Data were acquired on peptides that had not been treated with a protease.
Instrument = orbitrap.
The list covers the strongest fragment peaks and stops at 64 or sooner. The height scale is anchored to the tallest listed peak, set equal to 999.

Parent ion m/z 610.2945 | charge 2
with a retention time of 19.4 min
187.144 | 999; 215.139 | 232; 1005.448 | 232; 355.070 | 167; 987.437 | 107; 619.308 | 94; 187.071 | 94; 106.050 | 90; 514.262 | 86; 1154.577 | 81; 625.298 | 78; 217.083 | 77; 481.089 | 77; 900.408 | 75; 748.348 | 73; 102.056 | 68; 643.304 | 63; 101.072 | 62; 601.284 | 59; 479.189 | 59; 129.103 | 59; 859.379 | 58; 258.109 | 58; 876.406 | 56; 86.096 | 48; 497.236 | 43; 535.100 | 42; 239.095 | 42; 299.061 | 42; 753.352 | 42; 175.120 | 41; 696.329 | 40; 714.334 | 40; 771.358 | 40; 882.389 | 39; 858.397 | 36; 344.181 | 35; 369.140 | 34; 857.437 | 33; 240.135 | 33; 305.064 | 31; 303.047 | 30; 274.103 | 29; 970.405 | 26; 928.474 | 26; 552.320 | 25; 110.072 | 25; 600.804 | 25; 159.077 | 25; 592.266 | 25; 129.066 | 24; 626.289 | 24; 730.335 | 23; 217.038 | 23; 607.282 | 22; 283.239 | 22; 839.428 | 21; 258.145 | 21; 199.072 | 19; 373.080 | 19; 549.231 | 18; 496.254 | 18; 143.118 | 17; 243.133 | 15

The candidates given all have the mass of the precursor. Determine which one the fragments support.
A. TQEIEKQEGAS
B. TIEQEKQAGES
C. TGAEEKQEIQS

Option B.

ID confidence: 99%
Assigned peaks:
86.096  imm. L/I
101.072  imm. Q
102.056  imm. E
106.050  y1
129.066  AG internal
159.077  GE-CO internal
187.071  GE internal
187.144  a2
215.139  b2
217.083  y2-H2O
240.135  EK-H2O internal
243.133  IE internal
258.109  EQ internal
258.145  EK internal
274.103  y3-H2O
344.181  b3
514.262  QEKQ internal
601.284  b5
619.308  y6
730.335  y7-H2O
748.348  y7
839.428  b7-H2O
857.437  b7
858.397  y8-H2O
859.379  y8-NH3
876.406  y8
928.474  b8
987.437  y9-H2O
1005.448  y9